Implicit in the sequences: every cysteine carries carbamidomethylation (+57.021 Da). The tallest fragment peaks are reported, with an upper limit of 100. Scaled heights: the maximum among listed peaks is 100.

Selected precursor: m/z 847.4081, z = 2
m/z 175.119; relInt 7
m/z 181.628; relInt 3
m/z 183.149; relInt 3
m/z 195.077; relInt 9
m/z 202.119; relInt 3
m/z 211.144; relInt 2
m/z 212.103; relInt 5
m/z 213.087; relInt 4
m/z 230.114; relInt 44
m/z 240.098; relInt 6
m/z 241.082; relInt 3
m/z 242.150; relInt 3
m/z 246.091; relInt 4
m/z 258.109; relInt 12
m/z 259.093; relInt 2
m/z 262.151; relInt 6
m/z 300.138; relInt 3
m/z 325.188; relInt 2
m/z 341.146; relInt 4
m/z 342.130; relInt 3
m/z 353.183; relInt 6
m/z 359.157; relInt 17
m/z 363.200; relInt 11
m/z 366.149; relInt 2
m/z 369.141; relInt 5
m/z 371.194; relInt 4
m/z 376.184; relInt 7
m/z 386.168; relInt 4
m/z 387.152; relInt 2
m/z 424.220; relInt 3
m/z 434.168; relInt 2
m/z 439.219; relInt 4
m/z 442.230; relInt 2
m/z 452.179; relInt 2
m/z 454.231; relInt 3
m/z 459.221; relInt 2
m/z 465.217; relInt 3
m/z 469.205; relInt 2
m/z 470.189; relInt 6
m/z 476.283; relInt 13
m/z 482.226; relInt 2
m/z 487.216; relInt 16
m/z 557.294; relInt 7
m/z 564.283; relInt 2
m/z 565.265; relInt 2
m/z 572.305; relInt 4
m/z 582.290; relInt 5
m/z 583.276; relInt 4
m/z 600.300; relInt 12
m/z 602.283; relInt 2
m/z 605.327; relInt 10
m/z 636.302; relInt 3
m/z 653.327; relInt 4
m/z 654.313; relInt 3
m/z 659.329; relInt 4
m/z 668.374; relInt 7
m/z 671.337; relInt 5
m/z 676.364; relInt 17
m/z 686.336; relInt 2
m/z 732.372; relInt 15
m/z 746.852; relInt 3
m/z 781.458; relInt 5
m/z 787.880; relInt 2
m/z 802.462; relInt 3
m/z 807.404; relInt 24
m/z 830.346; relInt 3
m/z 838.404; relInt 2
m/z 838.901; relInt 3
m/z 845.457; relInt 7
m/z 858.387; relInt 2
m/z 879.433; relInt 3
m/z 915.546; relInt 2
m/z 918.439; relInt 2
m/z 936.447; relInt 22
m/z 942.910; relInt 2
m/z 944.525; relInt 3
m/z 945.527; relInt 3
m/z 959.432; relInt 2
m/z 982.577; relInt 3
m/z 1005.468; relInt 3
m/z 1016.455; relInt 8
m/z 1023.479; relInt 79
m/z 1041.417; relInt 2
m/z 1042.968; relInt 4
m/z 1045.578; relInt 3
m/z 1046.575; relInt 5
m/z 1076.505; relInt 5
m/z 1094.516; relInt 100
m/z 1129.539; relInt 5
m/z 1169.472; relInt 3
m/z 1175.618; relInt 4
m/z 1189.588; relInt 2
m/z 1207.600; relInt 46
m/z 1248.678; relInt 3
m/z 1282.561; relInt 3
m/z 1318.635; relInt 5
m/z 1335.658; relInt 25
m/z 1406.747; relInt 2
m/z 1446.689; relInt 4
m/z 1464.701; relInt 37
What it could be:
* TQEQLASEMAELTSR (firm)
Elemental formula: C68H116N20O28S
Monoisotopic mass: 1692.7989 Da
Precursor error: +1.6 ppm
Matched intensity: 74%
Cleavages seen: 13 of 14
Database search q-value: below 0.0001
Peak identities:
- 175.12: y1
- 202.12: a2
- 212.10: b2-H2O
- 213.09: b2-NH3
- 230.11: b2
- 242.15: int. QL
- 262.15: y2
- 341.15: b3-H2O
- 342.13: b3-NH3
- 353.18: int. EQL-H2O
- 359.16: b3
- 363.20: y3
- 371.19: int. EQL
- 386.17: int. QEQ
- 442.23: int. EQLA
- 459.22: a4
- 469.21: b4-H2O
- 470.19: b4-NH3
- 476.28: y4
- 487.22: b4
- 572.31: a5
- 582.29: b5-H2O
- 583.28: b5-NH3
- 600.30: b5
- 605.33: y5
- 653.33: b6-H2O
- 654.31: b6-NH3
- 671.34: b6
- 676.36: y6
- 787.88: y14-H2O++
- 807.40: y7
- 838.40: precursor-H2O++
- 838.90: precursor-NH3++
- 918.44: y8-H2O
- 936.45: y8
- 1005.47: y9-H2O
- 1023.48: y9
- 1076.51: y10-H2O
- 1094.52: y10
- 1189.59: y11-H2O
- 1207.60: y11
- 1318.64: y12-NH3
- 1335.66: y12
- 1446.69: y13-H2O
- 1464.70: y13
Probably co-isolated: GAEEMETVIPVDVM[+15.9949]R [z=2] - b3 258.11, b4 387.15, y6 732.37, y7 845.46, y8 944.53, y9 1045.58

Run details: organism=Cricetulus griseus. Sample conditions: strain: CHO-K1GS (non-antibody producing); material: cell pellet; medium: CD FortiCHO with 4 mM L-glutamine; treatment: cycloheximide before harvest; dose: 100 µg/ml for 5 min; time: 96 h (exponential phase). Peptides were produced with trypsin as the protease. Note that the data were acquired on Orbitrap Eclipse with HCD fragmentation.